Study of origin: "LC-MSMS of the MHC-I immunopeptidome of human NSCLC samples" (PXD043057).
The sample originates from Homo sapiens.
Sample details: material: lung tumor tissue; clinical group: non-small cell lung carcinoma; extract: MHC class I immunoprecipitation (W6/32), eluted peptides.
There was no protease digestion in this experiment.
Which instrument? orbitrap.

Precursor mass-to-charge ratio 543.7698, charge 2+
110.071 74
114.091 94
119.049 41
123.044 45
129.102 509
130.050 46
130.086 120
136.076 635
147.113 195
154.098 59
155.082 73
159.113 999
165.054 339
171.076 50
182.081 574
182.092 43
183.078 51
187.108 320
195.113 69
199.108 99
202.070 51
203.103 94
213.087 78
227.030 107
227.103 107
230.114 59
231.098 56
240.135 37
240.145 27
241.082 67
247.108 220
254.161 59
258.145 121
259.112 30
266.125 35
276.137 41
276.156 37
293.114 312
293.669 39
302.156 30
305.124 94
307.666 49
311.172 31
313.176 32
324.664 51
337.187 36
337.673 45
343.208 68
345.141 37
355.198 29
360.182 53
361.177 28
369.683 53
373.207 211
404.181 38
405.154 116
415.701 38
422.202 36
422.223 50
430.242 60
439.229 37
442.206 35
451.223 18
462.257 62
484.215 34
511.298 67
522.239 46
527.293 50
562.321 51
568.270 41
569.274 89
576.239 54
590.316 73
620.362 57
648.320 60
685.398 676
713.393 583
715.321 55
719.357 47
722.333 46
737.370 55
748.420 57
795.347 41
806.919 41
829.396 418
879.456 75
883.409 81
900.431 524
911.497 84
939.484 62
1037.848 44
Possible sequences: {"SVAPRHQEY": "95%"}
Mods: none | Formula: C47H71N15O15 | Share of listed intensity explained: 43% | Bonds covered: 5 of 8 | Protein: Inhibitor of nuclear factor kappa-B kinase subunit epsilon (IKBKE, Q14164) | Precursor neutral mass: 1085.525 Da
Peaks accounted for:
  159.113 a2
  136.076 imm(Y)
  182.081 y1
  900.431 y7
  829.396 y6
  187.108 b2
  293.114 y2-H2O
  258.145 b3
  883.409 y7-NH3
  110.071 imm(H)
  511.298 b5
  462.257 internal-APRH
  648.320 internal-PRHQE
  254.161 internal-PR
  715.321 y5-NH3
  576.239 y4
  422.223 internal-RHQ
  240.135 b3-H2O
  337.187 b4-H2O
  266.125 internal-HQ
  442.206 y7-NH3^2
  355.198 b4
Another precursor seems to contribute: SVSRSPVPEK (2+, m/z 543.30): y1 147.113, y2 276.156, y3 373.207, b4 430.242, b7 713.393, b9 939.484